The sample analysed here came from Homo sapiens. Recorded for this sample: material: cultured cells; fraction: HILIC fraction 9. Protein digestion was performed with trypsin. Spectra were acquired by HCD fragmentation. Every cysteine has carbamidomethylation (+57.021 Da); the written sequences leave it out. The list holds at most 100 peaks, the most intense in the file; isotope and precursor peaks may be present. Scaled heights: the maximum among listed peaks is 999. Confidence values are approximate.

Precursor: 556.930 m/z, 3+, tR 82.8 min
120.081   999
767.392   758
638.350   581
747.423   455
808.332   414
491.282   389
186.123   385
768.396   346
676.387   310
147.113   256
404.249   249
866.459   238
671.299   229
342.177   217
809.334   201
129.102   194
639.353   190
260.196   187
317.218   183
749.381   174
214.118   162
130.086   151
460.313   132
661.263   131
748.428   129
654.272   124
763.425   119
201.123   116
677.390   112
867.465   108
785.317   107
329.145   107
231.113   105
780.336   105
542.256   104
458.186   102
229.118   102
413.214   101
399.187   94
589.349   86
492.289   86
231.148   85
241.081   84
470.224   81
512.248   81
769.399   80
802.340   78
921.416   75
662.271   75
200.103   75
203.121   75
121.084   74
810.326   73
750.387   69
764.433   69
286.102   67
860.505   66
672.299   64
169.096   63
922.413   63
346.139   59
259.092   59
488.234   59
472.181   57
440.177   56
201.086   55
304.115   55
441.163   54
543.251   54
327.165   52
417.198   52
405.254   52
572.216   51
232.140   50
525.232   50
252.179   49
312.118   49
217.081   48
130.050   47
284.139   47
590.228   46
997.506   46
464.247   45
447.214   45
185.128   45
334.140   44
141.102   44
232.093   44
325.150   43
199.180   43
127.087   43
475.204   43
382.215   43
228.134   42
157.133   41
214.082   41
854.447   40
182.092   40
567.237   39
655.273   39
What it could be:
* NVQAEEMVEFSSGLK via the M+1 peak 90%
Mods: none; Calculated monoisotopic mass: 1666.7872 Da; Matched intensity: 63%; Backbone bonds with an ion: 13 of 14; Protein: ATP synthase F(1) complex subunit alpha, mitochondrial (ATP5F1A, P25705); Residues: 89-103; Species: Homo sapiens
Marked peaks: 120.081: imm. F, 767.392: y7, 638.350: y6, 491.282: y5, 186.123: a2, 768.396: y7 13C, 147.113: y1, 404.249: y4, 866.459: y8, 671.299: b6, 342.177: b3, 129.102: y1-H2O, 639.353: y6 13C, 260.196: y2, 317.218: y3, 749.381: y7-H2O, 214.118: b2, 130.086: y1-NH3, 654.272: b6-NH3, 201.123: internal VE-CO, 867.465: y8 13C, 785.317: b7-NH3, 329.145: internal QAE, 542.256: b5, 458.186: internal QAEE, 229.118: internal VE, 413.214: b4, 492.289: y5 13C, 241.081: internal EE-H2O, 769.399: y7 13C2, 802.340: b7, 200.103: internal QA, 121.084: imm. F 13C, 750.387: y7-H2O 13C, 672.299: b6 13C, 259.092: internal EE, 201.086: internal AE, 405.254: y4 13C, 525.232: b5-NH3, 997.506: y9, 232.093: internal SSG, 325.150: b3-NH3, 228.134: internal VQ, 214.082: internal SSG-H2O, 655.273: b6-NH3 13C